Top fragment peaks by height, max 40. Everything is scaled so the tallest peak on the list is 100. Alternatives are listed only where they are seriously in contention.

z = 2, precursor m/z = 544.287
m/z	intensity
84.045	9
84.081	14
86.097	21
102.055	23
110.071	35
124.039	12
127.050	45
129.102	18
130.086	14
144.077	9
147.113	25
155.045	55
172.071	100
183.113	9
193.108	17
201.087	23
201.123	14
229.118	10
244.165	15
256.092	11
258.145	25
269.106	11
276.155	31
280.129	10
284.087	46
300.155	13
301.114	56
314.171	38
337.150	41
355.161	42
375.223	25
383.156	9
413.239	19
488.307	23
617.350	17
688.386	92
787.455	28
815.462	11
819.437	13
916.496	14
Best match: GNEVAELVEK - 99%
Mods: none; Cleavages seen: 8 of 9; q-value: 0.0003; Taxon: Acetivibrio thermocellus; Order not shown by the fragments: G1-N2
Ions assigned: imm E-18 at 84.045; imm K-17 at 84.081; imm L/I at 86.097; imm E at 102.055; y1-18 at 129.102; y1-17 at 130.086; a2 at 144.077; y1 at 147.113; b2-17 at 155.045; b2 at 172.071; int AE at 201.087; int EV-28 at 201.123; int EV at 229.118; y2-18 at 258.145; y2 at 276.155; b3-17 at 284.087; int EVA at 300.155; b3 at 301.114; int AEL at 314.171; y3 at 375.223; b4-17 at 383.156; int VAEL at 413.239; y4 at 488.307; y5 at 617.350; y6 at 688.386; y7 at 787.455; y8 at 916.496

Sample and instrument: The proteins were cleaved with trypsin. The fragmentation method was HCD, and the measurements were made on Q Exactive.